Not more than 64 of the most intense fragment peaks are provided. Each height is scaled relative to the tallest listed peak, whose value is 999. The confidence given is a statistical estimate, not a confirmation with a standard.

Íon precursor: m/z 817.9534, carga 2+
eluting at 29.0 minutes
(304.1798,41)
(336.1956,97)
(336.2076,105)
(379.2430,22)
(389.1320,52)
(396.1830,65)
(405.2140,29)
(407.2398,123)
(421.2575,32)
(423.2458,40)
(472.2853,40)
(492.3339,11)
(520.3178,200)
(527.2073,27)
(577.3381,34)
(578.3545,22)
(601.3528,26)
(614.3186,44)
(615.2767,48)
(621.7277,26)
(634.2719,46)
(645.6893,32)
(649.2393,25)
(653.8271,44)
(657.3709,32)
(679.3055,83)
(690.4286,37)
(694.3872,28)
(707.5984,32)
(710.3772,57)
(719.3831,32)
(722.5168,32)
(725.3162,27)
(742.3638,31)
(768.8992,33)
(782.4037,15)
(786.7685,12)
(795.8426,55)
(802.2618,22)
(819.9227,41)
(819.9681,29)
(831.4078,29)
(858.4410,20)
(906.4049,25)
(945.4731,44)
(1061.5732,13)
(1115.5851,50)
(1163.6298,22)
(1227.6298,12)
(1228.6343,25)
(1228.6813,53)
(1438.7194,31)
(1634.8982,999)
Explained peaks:
472.2853  y4
657.3709  y7 +GGA
858.4410  y9 +NS
945.4731  y10 +S
1115.5851  y12 +GL
1228.6813  y13 +I
336.2076  b3 +VVH
407.2398  b4 +A
520.3178  b5 +I
577.3381  b6 +G
690.4286  b7 +L
1163.6298  b13
710.3772  y15-17^2
379.2430  a4
1634.8982  precursor
421.2575  int. VHAI
Top candidate: VVHAIGLSNSGGASIPR
Match confidence: 99%
Theoretical neutral mass: 1633.8900 Da
Precursor mass error: +1.4 ppm
Explained intensity: 59%
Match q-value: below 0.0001
Protein match: Membrane spanning protein (CCNA_00312, A0A0H3C508)
Position in protein: 93-109
Taxon: Caulobacter vibrioides
Observed mass: 1633.892 Da
Stretches of unproven order: V1-H3, N9-S10, G11-A13, S14-R17

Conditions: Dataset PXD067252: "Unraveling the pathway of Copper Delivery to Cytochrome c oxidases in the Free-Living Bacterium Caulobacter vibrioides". Biological source: Caulobacter vibrioides NA1000. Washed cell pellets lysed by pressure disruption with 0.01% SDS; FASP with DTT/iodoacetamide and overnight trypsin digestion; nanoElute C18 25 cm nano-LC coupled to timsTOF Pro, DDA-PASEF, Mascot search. Proteolysis was carried out with trypsin. Source instrument: timsTOF Pro.